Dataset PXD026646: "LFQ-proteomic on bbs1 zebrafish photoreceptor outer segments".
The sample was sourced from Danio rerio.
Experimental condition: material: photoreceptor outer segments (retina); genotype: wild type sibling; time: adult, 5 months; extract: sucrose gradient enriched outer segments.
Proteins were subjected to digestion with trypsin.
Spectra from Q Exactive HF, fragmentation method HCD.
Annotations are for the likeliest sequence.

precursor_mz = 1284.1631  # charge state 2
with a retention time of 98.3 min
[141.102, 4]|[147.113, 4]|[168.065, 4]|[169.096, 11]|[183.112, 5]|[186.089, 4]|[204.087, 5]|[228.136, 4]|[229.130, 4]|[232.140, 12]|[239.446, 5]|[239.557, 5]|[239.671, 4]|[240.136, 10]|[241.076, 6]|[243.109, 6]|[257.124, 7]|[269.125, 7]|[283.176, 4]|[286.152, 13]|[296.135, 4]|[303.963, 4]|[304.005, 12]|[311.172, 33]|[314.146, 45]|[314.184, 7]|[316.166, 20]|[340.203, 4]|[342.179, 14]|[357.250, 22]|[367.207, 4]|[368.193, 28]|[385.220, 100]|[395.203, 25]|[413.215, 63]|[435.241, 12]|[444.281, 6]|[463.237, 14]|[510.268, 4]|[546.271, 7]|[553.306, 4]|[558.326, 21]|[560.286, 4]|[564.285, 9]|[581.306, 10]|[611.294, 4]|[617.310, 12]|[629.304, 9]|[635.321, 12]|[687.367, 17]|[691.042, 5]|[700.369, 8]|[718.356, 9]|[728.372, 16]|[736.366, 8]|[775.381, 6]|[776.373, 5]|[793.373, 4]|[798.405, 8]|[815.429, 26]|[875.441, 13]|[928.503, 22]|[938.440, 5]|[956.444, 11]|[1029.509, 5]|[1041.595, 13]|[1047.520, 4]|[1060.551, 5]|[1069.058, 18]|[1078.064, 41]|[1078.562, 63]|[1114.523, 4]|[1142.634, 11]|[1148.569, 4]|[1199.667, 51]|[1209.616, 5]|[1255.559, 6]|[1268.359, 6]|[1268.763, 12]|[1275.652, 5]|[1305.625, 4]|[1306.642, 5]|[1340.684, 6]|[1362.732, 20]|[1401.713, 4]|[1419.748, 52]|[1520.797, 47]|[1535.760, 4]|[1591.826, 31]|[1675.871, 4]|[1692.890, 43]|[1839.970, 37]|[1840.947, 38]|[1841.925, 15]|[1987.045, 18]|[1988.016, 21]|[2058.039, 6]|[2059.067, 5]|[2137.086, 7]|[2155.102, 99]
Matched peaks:
* 147.113 = y(1)
* 357.250 = y(3)
* 444.281 = y(4)
* 558.326 = y(6)
* 687.367 = y(7)
* 815.429 = y(8)
* 928.503 = y(9)
* 1041.595 = y(10)
* 1142.634 = y(11)
* 1199.667 = y(12)
* 1362.732 = y(13)
* 1419.748 = y(14)
* 1520.797 = y(15)
* 1591.826 = y(16)
* 1692.890 = y(17)
* 1839.970 = y(18)
* 1987.045 = y(19)
* 2058.039 = y(20)
* 2155.102 = y(21)
* 1078.064 = y(21)(2+)
* 186.089 = b(3)
* 257.124 = b(4)
* 314.146 = b(5)
* 413.215 = b(6)
* 510.268 = b(7)
* 581.306 = b(8)
* 728.372 = b(9)
* 875.441 = b(10)
* 1047.520 = b(12)
* 1148.569 = b(13)
* 798.405 = y(8)-17
* 1675.871 = y(17)-17
* 2137.086 = y(21)-18
* 1069.058 = y(21)-18(2+)
* 296.135 = b(5)-18
* 395.203 = b(6)-18
* 1029.509 = b(12)-18
* 229.130 = a(4)
* 286.152 = a(5)
* 385.220 = a(6)
* 553.306 = a(8)
* 1275.652 = precursor-17(2+)
* 141.102 = internal PA-28
* 169.096 = internal PA
* 228.136 = internal AGV
* 243.109 = internal GGAG
* 316.166 = internal PAF
* 463.237 = internal PAFF
* 564.285 = internal PAFFT
* 635.321 = internal PAFFTA
* 1078.562 = y(21)(2+)+i
Top hit: AGGAGVPAFFTATGYGTLIQEGGSPIK
Confidence: confident, 99%
Mods: none
Elemental formula: C117H179N29O36
Theoretical neutral mass: 2566.3068 Da
Error: +1.9 ppm
Intensity explained: 72%
Bonds covered: 22 of 26
Source protein: Succinyl-CoA:3-ketoacid-coenzyme A transferase (oxct1a, Q6AZB2)
Species: Danio rerio
Precursor neutral mass: 2566.312 Da